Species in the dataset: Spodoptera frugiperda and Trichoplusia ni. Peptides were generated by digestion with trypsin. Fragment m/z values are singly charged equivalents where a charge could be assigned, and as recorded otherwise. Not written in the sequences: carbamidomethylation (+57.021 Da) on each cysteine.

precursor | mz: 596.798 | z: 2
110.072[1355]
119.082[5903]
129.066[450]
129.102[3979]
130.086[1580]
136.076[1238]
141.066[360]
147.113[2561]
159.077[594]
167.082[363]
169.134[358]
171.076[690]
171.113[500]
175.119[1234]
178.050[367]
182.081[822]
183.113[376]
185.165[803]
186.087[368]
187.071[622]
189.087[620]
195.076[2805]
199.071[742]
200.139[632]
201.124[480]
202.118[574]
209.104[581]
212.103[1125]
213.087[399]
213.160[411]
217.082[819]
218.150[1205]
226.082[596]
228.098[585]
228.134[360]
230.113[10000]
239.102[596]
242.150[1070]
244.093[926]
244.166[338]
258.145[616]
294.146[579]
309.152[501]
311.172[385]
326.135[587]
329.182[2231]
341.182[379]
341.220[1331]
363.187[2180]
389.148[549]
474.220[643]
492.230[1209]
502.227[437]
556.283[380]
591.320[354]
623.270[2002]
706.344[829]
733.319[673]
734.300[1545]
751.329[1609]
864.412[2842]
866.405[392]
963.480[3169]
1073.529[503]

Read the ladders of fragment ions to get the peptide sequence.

A precursor at m/z 596.798 with charge 2+ means a neutral mass of 1191.581 Da.

From a start of water plus a proton (19.018), the y ions read from the C-terminal end:
y1 147.113: +128.095 = K
y3 363.187: +216.074 = possibly D + T, or E + S (order not shown)
y4 492.230: +129.043 = E
y5 623.270: +131.040 = M
y6 751.329: +128.059 = Q
y7 864.412: +113.083 = L/I
y8 963.480: +99.068 = V
What is left from the last y ion to MH+: 229.11 = possibly Q + T (order not shown)

b fragments, read from the N-terminus, starting with one proton (1.007):
b2 230.113: +229.106 = possibly Q + T (order not shown)
b3 329.182: +99.069 = V

Result: {229.106}VLQME{216.074}K, incomplete where a mass is shown. L = Leu or Ile.

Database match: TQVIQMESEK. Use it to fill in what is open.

229.106 = TQ (calculated 229.106)
216.074 = SE (calculated 216.075)
Its calculated mass is 1191.581 Da, and the precursor gives 1191.581.

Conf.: 0.99
Assignments: 230.113 [b2] | 129.102 [y1-H2O] | 963.480 [y8] | 864.412 [y7] | 147.113 [y1] | 329.182 [b3] | 363.187 [y3] | 623.270 [y5] | 751.329 [y6] | 130.086 [y1-NH3] | 734.300 [y6-NH3] | 341.220 [QVI internal] | 492.230 [y4] | 212.103 [b2-H2O] | 242.150 [IQ internal] | 217.082 [ES internal] | 185.165 [VI-CO internal] | 199.071 [ES-H2O internal] | 733.319 [y6-H2O] | 474.220 [y4-H2O] | 200.139 [QV-CO internal] | 189.087 [ES-CO internal] | 258.145 [y2-H2O] | 202.118 [a2] | 389.148 [QME internal] | 1073.529 [y9-H2O] | 213.160 [VI internal] | 213.087 [b2-NH3] | 311.172 [b3-H2O] | 228.134 [QV internal]